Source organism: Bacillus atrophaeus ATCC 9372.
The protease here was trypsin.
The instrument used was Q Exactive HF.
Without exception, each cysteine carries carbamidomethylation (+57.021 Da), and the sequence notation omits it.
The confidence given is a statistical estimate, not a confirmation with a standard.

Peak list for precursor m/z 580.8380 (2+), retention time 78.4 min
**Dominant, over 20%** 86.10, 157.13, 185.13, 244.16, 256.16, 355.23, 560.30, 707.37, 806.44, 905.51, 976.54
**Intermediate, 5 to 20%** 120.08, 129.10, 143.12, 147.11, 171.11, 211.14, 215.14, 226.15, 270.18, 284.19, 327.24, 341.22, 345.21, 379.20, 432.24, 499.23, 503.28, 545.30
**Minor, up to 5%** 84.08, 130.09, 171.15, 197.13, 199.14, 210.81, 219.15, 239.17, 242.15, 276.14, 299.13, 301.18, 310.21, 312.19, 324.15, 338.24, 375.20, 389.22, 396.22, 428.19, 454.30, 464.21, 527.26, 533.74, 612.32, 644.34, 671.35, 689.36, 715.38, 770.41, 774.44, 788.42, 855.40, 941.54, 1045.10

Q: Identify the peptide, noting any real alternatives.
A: AIAVVFGASTPK, probability 0.99

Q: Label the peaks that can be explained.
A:
84.08 Imm-K-17
86.10 Imm-L/I
120.08 Imm-F
129.10 y1-18
130.09 y1-17
143.12 AV-28 internal
147.11 y1
157.13 a2
171.11 AV internal
171.15 VV-28 internal
185.13 b2
199.14 VV internal
226.15 y2-18
244.16 y2
256.16 b3
270.18 AVV internal
276.14 FGA internal
284.19 IAV internal
327.24 a4
345.21 y3
355.23 b4
375.20 VFGA internal
432.24 y4
454.30 b5
503.28 y5
560.30 y6
689.36 y7-18
707.37 y7
788.42 y8-18
806.44 y8
905.51 y9
976.54 y10

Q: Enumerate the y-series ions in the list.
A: y1, y2, y3, y4, y5, y6, y7, y8, y9 and y10.

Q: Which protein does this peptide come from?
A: serine-type D-Ala-D-Ala carboxypeptidase (BATR1942_10020, A0ABM5LYH5), residues 252 to 263.